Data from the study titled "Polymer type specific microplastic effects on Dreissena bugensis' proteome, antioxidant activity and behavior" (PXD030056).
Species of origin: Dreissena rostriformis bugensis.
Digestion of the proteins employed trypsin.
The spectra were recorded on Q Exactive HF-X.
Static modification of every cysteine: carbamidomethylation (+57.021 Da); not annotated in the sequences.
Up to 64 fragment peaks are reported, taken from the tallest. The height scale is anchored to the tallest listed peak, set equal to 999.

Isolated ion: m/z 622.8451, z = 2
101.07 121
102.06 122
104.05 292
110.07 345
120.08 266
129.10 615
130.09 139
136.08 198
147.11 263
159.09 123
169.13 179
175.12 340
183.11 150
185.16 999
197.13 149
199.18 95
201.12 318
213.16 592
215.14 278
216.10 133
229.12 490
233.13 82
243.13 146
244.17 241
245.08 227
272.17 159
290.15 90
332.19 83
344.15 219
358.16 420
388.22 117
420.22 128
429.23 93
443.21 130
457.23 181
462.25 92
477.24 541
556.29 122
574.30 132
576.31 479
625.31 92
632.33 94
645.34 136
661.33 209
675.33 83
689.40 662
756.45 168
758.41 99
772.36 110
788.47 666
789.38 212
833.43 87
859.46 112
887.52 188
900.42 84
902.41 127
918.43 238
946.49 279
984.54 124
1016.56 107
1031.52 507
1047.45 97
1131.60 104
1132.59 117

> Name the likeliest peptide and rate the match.
IN[+0.9840]DIVLVGGSTR [very high, 99%]

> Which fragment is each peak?
175.12 y1, 420.22 y4, 477.24 y5, 576.31 y6, 689.40 y7, 788.47 y8, 1016.56 y10, 1131.60 y11, 229.12 b2, 344.15 b3, 457.23 b4, 556.29 b5, 201.12 a2, 429.23 a4, 443.21 int(N[+0.9840]DIV), 1132.59 y11 13C

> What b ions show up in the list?
b2, b3, b4 and b5.

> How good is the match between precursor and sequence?
The error is -1.3 ppm, given a calculated m/z of 622.8459.